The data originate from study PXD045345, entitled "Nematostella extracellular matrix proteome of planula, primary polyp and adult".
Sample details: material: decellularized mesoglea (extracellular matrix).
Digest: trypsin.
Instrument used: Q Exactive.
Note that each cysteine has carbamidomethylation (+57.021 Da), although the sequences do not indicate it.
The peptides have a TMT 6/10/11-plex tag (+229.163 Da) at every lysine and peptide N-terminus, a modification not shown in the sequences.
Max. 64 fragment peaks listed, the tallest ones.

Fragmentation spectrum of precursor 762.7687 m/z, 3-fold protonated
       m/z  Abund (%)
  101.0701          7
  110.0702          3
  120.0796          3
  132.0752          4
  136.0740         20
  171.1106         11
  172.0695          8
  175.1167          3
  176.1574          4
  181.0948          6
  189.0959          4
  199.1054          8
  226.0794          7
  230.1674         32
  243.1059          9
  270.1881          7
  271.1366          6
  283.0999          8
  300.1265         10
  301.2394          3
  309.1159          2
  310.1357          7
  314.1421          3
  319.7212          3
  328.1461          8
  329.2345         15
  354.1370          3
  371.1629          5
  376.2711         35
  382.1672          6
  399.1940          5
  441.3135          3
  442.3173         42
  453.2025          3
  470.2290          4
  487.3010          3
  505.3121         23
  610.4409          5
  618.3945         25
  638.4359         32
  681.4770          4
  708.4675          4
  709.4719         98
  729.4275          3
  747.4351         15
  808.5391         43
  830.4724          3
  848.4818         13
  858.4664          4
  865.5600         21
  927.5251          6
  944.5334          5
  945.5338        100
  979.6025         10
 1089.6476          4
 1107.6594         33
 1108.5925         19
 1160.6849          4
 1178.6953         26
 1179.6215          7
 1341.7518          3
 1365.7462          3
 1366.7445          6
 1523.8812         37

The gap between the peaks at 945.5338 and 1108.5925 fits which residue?
Spacing 163.0587 -> tyrosine (Y), residue mass 163.0633.

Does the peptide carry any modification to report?
Negative.

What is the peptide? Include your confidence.
#1 VIPVAVGNQAYPTELEK, probability 99%

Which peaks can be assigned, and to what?
101.0701 -> imm. Q, 136.0740 -> imm. Y, 171.1106 -> internal VA, 172.0695 -> internal GN, 181.0948 -> internal PT-H2O, 199.1054 -> internal PT, 230.1674 -> cleaved tag, 243.1059 -> internal NQ, 271.1366 -> internal VGN, 300.1265 -> internal GNQ, 301.2394 -> a1, 310.1357 -> internal PTE-H2O, 314.1421 -> internal NQA, 328.1461 -> internal PTE, 329.2345 -> b1, 371.1629 -> internal GNQA, 376.2711 -> y1, 399.1940 -> internal VGNQ, 442.3173 -> b2, 487.3010 -> y2-H2O, 505.3121 -> y2, 610.4409 -> a4, 618.3945 -> y3, 638.4359 -> b4, 681.4770 -> a5, 709.4719 -> b5, 729.4275 -> y4-H2O, 747.4351 -> y4, 808.5391 -> b6, 830.4724 -> y5-H2O, 848.4818 -> y5, 865.5600 -> b7, 927.5251 -> y6-H2O, 945.5338 -> y6, 979.6025 -> b8, 1089.6476 -> b9-H2O, 1107.6594 -> b9, 1108.5925 -> y7, 1160.6849 -> b10-H2O, 1178.6953 -> b10, 1179.6215 -> y8, 1341.7518 -> b11

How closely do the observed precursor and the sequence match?
Calculated m/z: 762.7752; error: -8.5 ppm.

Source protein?
VWFA domain-containing protein (NEMVEDRAFT_v1g207953, A7S7E3), residues 3083 to 3099.